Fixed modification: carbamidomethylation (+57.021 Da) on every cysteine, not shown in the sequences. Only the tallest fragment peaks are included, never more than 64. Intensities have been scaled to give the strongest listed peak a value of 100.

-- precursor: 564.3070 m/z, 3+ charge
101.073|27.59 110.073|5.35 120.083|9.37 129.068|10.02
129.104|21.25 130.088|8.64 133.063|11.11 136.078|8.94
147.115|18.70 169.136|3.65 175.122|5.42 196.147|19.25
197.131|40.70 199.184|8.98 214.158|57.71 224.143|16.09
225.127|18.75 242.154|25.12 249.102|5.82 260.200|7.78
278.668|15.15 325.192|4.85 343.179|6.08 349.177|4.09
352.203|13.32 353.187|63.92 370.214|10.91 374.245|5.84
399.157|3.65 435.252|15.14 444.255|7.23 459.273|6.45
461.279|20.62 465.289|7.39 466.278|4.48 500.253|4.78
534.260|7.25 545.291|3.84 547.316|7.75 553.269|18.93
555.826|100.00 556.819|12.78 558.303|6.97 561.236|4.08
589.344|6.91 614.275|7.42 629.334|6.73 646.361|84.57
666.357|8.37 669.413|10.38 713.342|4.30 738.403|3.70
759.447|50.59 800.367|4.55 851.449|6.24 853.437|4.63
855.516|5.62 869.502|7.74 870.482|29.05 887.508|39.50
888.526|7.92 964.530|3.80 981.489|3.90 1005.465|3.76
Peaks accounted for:
- 175.122: y1 +R
- 459.273: y4 +NAV
- 278.668: y5^2+ +P
- 669.413: y6 +L
- 855.516: y8 +SV
- 738.403: y13^2+
- 399.157: b4-NH3
- 561.236: b5-H2O
- 1005.465: b9-NH3
- 101.073: a1
- 558.303: precursor-H2O^3+
- 136.078: immonium Y
Assignment: QSAEYKESVLPNAVR, very likely
Elemental formula: C73H119N21O25; Matched intensity: 10%; Bond coverage: 6 of 14; Protein: Transketolase (tkt, A0A1D2K664); Organism: Brochothrix thermosphacta; Stretches of unproven order: Q1-S2, A3-E7, S8-V9, N12-V14
Likely interfering peptide: QIQLGQSNLK, 2+, precursor 564.83. Ions: y1 147.115, b2 242.154, y2 260.200, b3 370.214, y3 374.245, y4 461.279, y6 646.361, y7 759.447, y8 887.508

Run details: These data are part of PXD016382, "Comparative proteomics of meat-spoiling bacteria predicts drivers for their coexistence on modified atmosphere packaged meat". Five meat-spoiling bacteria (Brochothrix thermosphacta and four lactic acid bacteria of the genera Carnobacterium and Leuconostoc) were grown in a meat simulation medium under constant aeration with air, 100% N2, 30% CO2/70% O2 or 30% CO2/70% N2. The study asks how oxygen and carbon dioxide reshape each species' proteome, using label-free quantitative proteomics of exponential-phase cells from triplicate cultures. Recorded for this sample: material: bacterial cells; medium: meat simulation medium; time: exponential growth phase. Digestion of the proteins employed trypsin. For these measurements the instrument was Q Exactive HF-X and fragmentation was done by HCD.